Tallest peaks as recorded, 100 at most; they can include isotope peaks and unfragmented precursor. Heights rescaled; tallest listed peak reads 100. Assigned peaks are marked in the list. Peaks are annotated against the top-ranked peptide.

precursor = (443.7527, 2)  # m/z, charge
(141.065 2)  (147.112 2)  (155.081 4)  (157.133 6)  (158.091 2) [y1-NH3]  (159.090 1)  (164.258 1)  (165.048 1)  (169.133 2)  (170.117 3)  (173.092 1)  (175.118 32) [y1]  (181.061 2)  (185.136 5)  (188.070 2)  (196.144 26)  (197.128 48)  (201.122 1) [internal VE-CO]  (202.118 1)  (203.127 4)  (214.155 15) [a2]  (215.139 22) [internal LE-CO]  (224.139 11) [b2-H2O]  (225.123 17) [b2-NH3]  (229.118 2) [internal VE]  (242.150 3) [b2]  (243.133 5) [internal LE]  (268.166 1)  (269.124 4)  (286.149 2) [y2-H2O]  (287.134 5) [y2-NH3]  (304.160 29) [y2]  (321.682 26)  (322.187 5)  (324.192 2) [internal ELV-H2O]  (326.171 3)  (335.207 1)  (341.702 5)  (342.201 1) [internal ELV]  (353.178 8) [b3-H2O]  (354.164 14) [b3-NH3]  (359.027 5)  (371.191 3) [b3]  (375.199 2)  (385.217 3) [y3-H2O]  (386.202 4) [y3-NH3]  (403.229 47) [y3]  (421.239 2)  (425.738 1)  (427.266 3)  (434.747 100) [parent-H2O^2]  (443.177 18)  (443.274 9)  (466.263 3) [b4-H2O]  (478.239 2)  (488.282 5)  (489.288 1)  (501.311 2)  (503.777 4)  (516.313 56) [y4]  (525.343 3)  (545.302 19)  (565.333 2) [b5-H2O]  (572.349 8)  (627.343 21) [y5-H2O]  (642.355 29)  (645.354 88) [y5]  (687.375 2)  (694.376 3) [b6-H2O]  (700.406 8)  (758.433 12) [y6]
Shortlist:
1. QLELVER | secure
Precursor error: -1.3 ppm
Bonds covered: 6 of 6
Measured neutral mass: 885.491 Da
Residues the ladder does not order: none

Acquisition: Sample source (organism): Arabidopsis thaliana. Conditions of this sample: strain: PSB-D cell culture; material: cell suspension culture cells. The proteins had been digested by trypsin. The measurements were made on Q Exactive.